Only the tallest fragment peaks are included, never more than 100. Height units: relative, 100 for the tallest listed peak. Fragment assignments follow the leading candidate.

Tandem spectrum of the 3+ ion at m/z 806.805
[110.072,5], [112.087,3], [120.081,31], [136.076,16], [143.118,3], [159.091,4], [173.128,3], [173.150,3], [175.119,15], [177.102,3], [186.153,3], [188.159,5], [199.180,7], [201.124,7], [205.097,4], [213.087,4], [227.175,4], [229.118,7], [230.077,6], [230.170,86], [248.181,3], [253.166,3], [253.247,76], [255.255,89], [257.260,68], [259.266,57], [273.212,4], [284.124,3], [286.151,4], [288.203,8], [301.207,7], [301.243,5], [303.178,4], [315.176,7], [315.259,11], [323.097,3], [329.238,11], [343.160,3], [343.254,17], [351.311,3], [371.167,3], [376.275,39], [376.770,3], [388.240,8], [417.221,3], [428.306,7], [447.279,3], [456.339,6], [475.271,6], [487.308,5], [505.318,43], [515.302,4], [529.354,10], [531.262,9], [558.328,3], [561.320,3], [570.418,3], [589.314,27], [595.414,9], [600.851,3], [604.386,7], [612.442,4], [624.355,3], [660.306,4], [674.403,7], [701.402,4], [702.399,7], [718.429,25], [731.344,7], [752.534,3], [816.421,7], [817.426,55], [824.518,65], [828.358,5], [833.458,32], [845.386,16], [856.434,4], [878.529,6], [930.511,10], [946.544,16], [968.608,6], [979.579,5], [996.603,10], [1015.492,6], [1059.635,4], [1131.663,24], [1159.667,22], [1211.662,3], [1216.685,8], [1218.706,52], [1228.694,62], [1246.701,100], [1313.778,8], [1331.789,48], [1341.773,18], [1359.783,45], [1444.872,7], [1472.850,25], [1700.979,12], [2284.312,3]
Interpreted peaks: 376.275 (y1); 505.318 (y2); 253.166 (y2(2+)); 604.386 (y3); 718.429 (y4); 833.458 (y5); 946.544 (y6); 343.254 (b1); 456.339 (b2); 612.442 (b3); 824.518 (b5); 996.603 (b7); 1159.667 (b8); 1246.701 (b9); 1359.783 (b10); 1700.979 (b13); 487.308 (y2-H2O); 701.402 (y4-NH3); 595.414 (b3-NH3); 878.529 (b6-NH3); 979.579 (b7-NH3); 1228.694 (b9-H2O); 1341.773 (b10-H2O); 315.259 (a1); 968.608 (a7); 1218.706 (a9); 1331.789 (a10); 284.124 (int(PDA)); 343.160 (int(IDN)); 112.087 (imm R-NH3); 136.076 (imm Y); 230.170 (whole tag)
Interpretation: [TMT6plex]-IIRPDATYSILIDNVEK[TMT6plex]
Posterior probability: 99%
Competing matches: -
Elemental formula: C104[13C]8H186N24[15N]2O32 | Matched intensity: 51% | Backbone bonds with an ion: 14 of 16 | Protein match: Calreticulin (KIW84_064128, A0A9D4WAS3) | Position in protein: 180-196 | Measured neutral mass: 2417.393 Da | Specificity: one end was not made by the enzyme | Order not shown by the fragments: P4-D5, A6-T7

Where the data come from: The biological source of the sample is Lathyrus oleraceus subsp. oleraceus. Sample details: material: seed protein isolate. The digestion used trypsin. Recorded on Q Exactive.